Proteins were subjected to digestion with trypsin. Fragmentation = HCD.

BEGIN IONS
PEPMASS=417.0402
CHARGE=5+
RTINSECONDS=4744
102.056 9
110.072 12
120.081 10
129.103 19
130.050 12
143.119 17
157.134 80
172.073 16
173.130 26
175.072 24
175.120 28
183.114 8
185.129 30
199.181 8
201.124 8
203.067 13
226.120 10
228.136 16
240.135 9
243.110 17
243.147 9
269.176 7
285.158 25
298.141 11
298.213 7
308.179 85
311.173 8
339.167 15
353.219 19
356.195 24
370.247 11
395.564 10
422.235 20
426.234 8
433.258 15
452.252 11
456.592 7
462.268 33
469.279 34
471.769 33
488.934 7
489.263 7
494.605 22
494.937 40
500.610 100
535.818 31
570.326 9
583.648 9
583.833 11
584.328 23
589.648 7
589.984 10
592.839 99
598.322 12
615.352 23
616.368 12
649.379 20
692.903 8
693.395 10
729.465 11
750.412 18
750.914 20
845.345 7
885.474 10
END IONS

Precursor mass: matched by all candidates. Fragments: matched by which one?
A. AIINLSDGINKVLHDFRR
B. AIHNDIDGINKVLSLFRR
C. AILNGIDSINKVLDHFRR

C, sequence AILNGIDSINKVLDHFRR. Matched b and y ions: 12 for A, 3 for B and 19 for C.

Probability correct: 0.99
Labelled peaks:
| m/z | ion |
|---|---|
| 110.072 | Imm-H |
| 120.081 | Imm-F |
| 157.134 | a2 |
| 172.073 | int NG |
| 173.130 | int SI-CO |
| 175.072 | int DS-CO |
| 175.120 | y1 |
| 183.114 | int SI-H2O |
| 185.129 | b2 |
| 201.124 | int SI |
| 203.067 | int DS |
| 228.136 | int LN |
| 243.147 | int NK |
| 285.158 | int LNG |
| 298.213 | b3 |
| 308.179 | y4(2+) |
| 395.564 | y9(3+) |
| 422.235 | y6(2+) |
| 433.258 | y10(3+) |
| 452.252 | b5-NH3 |
| 462.268 | y11(3+) |
| 469.279 | b5 |
| 471.769 | y7(2+) |
| 500.610 | y12(3+) |
| 535.818 | y8(2+) |
| 570.326 | b11(2+) |
| 583.833 | y9-H2O(2+) |
| 584.328 | b16(3+) |
| 592.839 | y9(2+) |
| 598.322 | y4-NH3 |
| 615.352 | y4 |
| 649.379 | y10(2+) |
| 692.903 | y11(2+) |
| 750.412 | y12(2+) |
| 750.914 | y12(2+) isotope |